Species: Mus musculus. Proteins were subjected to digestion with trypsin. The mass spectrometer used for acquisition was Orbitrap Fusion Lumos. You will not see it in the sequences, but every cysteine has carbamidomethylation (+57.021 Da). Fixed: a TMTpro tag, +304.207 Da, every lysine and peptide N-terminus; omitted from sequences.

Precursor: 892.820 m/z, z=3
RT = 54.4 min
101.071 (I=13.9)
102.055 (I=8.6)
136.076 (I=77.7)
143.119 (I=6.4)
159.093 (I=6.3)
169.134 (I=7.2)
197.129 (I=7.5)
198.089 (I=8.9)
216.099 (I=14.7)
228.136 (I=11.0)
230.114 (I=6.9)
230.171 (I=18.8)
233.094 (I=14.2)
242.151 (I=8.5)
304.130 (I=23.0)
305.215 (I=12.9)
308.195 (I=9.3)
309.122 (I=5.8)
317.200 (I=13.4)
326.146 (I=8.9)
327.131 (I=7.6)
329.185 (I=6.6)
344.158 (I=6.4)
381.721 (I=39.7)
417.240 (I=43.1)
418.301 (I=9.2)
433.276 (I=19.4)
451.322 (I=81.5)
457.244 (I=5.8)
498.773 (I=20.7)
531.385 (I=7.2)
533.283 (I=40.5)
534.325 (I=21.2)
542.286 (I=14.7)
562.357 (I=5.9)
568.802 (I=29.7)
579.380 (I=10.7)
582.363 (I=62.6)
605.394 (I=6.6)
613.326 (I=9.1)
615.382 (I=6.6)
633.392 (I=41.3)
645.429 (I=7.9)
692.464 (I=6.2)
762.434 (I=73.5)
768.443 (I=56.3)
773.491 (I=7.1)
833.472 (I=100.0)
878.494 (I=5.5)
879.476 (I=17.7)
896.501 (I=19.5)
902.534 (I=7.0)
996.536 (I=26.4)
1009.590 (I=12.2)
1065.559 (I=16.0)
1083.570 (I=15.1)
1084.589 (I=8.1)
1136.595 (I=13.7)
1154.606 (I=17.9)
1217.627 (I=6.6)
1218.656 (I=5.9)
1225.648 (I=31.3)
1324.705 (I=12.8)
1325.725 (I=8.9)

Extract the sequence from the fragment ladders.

Taking the precursor at m/z 892.820 with its charge of 3+, we get a neutral mass of 2675.438 Da.

The y series is read from the C-terminus and starts from water plus a proton (19.018):
y1 451.322: +432.304 = K(+304.21)
y2 582.363: +131.041 = M
y3 768.443: +186.080 = W
y4 896.501: +128.058 = Q
y5 1009.590: +113.089 = L/I
Difference between MH+ and the last y ion: 1666.86 = unidentified residues

Reading from the N-terminal end, the b series starts at a proton (1.007):
b1 433.276: +432.269 = Q with the terminal +304.21
b2 534.325: +101.049 = T
b3 633.392: +99.067 = V
b4 762.434: +129.042 = E
b5 833.472: +71.038 = A
b6 996.536: +163.064 = Y
b7 1083.570: +87.034 = S
b8 1154.606: +71.036 = A
b9 1225.648: +71.042 = A
b10 1324.705: +99.057 = V

Across the two ladders, b 1324.705 to the complement of y 1009.590: 343.16 = unidentified residues

The steps fix QTVEAYSAAV<343.16>LQWMK, where a mass stands for residues that they leave open. I and L are not distinguished.

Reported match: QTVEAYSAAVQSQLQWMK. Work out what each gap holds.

343.16: QSQ, 343.149 by calculation
Calculated mass 2675.424 Da; observed 2675.438 Da.

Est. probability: 99%
Fragment matches: 101.07 imm Q | 102.06 imm E | 136.08 imm Y | 159.09 imm W | 198.09 int. QS-H2O | 216.10 int. QS | 228.14 int. VQ | 230.11 int. SAA | 242.15 int. QL | 305.22 cleaved tag | 326.15 int. QSQ-H2O | 329.19 int. SQL | 344.16 int. QSQ | 433.28 b1 | 451.32 y1 | 457.24 int. QSQL | 534.33 b2 | 582.36 y2 | 605.39 a3 | 615.38 b3-H2O | 633.39 b3 | 762.43 b4 | 768.44 y3 | 833.47 b5 | 878.49 y4-H2O | 879.48 y4-NH3 | 896.50 y4 | 996.54 b6 | 1009.59 y5 | 1065.56 b7-H2O | 1083.57 b7 | 1136.60 b8-H2O | 1154.61 b8 | 1225.65 b9 | 1324.71 b10